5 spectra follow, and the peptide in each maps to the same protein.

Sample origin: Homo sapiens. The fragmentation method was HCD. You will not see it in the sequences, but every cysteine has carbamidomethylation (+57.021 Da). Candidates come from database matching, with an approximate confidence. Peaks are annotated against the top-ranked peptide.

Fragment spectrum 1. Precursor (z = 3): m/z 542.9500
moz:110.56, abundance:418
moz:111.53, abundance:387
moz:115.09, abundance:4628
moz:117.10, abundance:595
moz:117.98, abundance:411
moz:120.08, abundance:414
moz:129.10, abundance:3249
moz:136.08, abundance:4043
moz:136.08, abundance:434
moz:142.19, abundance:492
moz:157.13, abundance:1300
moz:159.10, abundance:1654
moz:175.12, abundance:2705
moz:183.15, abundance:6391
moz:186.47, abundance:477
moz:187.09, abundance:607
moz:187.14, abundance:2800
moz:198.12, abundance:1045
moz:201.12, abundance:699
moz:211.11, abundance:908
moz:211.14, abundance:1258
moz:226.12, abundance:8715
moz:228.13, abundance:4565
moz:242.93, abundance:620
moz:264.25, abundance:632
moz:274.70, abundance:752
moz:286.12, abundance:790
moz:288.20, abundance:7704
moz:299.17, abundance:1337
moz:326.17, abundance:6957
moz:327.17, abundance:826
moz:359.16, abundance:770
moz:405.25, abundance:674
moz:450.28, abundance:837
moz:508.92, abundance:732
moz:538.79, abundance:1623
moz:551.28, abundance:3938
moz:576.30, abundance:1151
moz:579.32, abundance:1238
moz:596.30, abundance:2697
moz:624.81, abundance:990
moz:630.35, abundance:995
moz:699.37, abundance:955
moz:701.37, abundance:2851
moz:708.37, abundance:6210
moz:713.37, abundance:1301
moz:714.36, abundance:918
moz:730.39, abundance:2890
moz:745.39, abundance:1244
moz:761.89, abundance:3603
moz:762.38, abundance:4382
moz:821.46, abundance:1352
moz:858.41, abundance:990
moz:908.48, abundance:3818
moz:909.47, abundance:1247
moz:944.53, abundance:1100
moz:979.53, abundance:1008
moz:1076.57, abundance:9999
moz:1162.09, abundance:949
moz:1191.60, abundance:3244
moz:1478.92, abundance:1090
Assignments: 175.12 -> y(1), 450.28 -> y(3), 579.32 -> y(4), 708.37 -> y(5), 821.46 -> y(6), 908.48 -> y(7), 979.53 -> y(8), 1076.57 -> y(9), 538.79 -> y(9)++, 1191.60 -> y(10), 596.30 -> y(10)++, 701.37 -> y(12)++, 226.12 -> b(2), 551.28 -> b(5), 198.12 -> a(2), 326.17 -> int PID, 120.08 -> immonium F
Match: PQPIDPASLEEFKR
Reliability: fairly high

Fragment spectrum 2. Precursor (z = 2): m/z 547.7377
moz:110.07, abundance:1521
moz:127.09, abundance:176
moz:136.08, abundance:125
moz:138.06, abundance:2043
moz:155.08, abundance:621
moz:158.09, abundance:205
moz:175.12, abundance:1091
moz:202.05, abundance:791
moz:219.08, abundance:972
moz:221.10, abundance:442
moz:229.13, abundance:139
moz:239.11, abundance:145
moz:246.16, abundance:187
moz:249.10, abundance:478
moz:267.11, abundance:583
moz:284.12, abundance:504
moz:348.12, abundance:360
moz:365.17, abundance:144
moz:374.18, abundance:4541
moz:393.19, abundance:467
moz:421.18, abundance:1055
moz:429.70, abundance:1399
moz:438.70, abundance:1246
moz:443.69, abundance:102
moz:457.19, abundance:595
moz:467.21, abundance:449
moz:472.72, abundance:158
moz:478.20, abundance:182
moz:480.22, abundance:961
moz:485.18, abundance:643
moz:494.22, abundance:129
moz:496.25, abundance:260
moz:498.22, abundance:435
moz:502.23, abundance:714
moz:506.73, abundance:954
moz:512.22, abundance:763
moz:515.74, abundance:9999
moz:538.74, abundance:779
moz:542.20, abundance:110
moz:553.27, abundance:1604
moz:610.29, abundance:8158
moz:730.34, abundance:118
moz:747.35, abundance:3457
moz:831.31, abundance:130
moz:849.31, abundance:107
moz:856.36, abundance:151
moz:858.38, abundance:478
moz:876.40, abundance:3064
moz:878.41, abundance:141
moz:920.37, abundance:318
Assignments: 175.12 -> y(1), 246.16 -> y(2), 496.25 -> y(4), 553.27 -> y(5), 610.29 -> y(6), 747.35 -> y(7), 374.18 -> y(7)++, 876.40 -> y(8), 438.70 -> y(8)++, 512.22 -> y(9)++, 219.08 -> b(2), 348.12 -> b(3), 485.18 -> b(4), 542.20 -> b(5), 849.31 -> b(8), 158.09 -> y(1)-NH3, 229.13 -> y(2)-NH3, 365.17 -> y(7)-H2O++, 858.38 -> y(8)-H2O, 429.70 -> y(8)-H2O++, 480.22 -> y(9)-CH4SO++, 155.08 -> b(2)-CH4SO, 284.12 -> b(3)-CH4SO, 421.18 -> b(4)-CH4SO, 478.20 -> b(5)-CH4SO, 831.31 -> b(8)-H2O, 856.36 -> b(9)-CH4SO, 457.19 -> a(4), 515.74 -> p-CH4SO++, 538.74 -> p-H2O++, 239.11 -> int EH-CO, 249.10 -> int EH-H2O, 267.11 -> int EH, 110.07 -> immonium H, 136.08 -> immonium Y
Match: AM(ox)EHGGSYAR
Reliability: high

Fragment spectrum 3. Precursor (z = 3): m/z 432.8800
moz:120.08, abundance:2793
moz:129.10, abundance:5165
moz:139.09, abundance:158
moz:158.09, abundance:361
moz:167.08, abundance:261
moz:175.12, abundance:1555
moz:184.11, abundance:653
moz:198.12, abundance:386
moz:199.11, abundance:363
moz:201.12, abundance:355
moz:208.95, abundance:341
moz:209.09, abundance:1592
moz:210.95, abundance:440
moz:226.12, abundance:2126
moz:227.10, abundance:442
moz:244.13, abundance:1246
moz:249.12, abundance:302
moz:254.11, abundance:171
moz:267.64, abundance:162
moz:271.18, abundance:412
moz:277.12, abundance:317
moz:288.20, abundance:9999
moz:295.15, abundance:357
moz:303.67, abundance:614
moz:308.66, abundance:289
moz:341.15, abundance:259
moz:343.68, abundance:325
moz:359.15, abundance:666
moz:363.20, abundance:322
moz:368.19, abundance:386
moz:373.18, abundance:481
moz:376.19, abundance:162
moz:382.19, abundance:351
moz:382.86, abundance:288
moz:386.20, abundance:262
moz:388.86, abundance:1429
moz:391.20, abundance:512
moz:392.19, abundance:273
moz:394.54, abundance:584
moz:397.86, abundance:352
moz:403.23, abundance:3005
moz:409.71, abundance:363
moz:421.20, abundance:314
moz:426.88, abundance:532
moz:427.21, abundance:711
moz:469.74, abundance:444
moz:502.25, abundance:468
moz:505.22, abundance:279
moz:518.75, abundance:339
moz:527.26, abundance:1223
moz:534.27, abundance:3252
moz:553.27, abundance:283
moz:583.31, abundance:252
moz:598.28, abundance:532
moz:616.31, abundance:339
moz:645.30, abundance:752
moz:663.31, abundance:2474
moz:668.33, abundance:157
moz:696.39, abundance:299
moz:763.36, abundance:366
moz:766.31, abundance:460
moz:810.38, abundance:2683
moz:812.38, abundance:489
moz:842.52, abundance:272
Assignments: 175.12 -> y(1), 288.20 -> y(2), 403.23 -> y(3), 534.27 -> y(4), 267.64 -> y(4)++, 663.31 -> y(5), 810.38 -> y(6), 469.74 -> y(7)++, 527.26 -> y(8)++, 394.54 -> y(9)+++, 244.13 -> b(2), 359.15 -> b(3), 763.36 -> b(6), 382.19 -> b(6)++, 505.22 -> b(8)++, 158.09 -> y(1)-NH3, 271.18 -> y(2)-NH3, 386.20 -> y(3)-NH3, 645.30 -> y(5)-H2O, 518.75 -> y(8)-NH3++, 226.12 -> b(2)-H2O, 227.10 -> b(2)-NH3, 341.15 -> b(3)-H2O, 616.31 -> b(5)-H2O, 308.66 -> b(5)-H2O++, 426.88 -> p-H2O+++, 427.21 -> p-NH3+++, 249.12 -> int FE-CO, 277.12 -> int FE, 391.20 -> int DKF, 120.08 -> immonium F
Match: DKDKFEMDLR
Reliability: high

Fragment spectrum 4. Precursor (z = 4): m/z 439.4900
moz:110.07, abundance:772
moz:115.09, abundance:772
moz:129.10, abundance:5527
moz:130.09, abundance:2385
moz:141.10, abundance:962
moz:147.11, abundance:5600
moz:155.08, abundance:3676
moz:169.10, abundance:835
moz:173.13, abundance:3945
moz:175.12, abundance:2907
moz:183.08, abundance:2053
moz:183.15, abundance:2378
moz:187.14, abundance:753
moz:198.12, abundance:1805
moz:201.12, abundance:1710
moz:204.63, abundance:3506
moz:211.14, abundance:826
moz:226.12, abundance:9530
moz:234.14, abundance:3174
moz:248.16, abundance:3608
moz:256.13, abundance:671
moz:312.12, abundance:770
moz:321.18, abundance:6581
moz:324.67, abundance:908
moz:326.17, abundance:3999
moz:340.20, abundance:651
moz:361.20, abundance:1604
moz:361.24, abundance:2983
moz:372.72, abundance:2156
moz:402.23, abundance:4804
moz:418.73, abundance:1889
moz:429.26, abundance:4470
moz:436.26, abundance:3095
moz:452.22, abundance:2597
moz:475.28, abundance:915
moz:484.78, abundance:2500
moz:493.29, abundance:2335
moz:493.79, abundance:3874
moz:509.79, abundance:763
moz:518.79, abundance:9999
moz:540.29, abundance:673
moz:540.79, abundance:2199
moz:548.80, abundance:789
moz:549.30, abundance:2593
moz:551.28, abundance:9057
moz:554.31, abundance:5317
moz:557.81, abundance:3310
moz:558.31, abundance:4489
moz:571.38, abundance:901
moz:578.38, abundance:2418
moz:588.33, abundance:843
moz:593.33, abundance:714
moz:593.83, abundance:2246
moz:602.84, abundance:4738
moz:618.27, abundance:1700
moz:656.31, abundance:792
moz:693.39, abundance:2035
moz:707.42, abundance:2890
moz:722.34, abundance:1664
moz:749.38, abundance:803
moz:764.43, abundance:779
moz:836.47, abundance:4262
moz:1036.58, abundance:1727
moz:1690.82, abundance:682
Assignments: 147.11 -> y(1), 578.38 -> y(4), 707.42 -> y(5), 836.47 -> y(6), 418.73 -> y(6)++, 475.28 -> y(7)++, 1036.58 -> y(8), 518.79 -> y(8)++, 554.31 -> y(9)++, 602.84 -> y(10)++, 402.23 -> y(10)+++, 226.12 -> b(2), 436.26 -> b(4), 551.28 -> b(5), 129.10 -> y(1)-H2O, 130.09 -> y(1)-NH3, 509.79 -> y(8)-H2O++, 593.83 -> y(10)-H2O++, 198.12 -> a(2), 141.10 -> int PA-CO, 169.10 -> int PA, 173.13 -> int SL-CO, 183.15 -> int PI-CO, 201.12 -> int SL, 211.14 -> int PI, 256.13 -> int PAS, 326.17 -> int PID
Match: PQPIDPASLEEFKRK
Reliability: high

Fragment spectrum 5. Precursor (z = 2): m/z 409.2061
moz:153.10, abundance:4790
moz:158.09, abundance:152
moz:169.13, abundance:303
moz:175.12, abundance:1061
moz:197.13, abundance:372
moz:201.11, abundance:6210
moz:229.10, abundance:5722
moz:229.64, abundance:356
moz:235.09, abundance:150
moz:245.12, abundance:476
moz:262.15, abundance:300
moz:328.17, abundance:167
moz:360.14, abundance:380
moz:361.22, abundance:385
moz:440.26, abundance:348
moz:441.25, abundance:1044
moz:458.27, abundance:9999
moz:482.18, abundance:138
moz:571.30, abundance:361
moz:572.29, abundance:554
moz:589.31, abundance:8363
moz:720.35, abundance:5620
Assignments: 175.12 -> y(1), 262.15 -> y(2), 361.22 -> y(3), 458.27 -> y(4), 229.64 -> y(4)++, 589.31 -> y(5), 720.35 -> y(6), 229.10 -> b(2), 360.14 -> b(3), 158.09 -> y(1)-NH3, 245.12 -> y(2)-NH3, 440.26 -> y(4)-H2O, 441.25 -> y(4)-NH3, 571.30 -> y(5)-H2O, 572.29 -> y(5)-NH3, 201.11 -> a(2), 169.13 -> int PV-CO, 197.13 -> int PV, 328.17 -> int MPV
Match: PMMPVSR
Reliability: high

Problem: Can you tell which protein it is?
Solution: Plasmalemma vesicle-associated protein (PLVAP, Q9BX97).

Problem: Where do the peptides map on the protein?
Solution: AMEHGGSYAR (4-13), DKDKFEMDLR (229-238), PMMPVSR (396-402), PQPIDPASLEEFKR (410-423), PQPIDPASLEEFKRK (410-424).

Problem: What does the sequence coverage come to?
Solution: 42/442 residues (10%).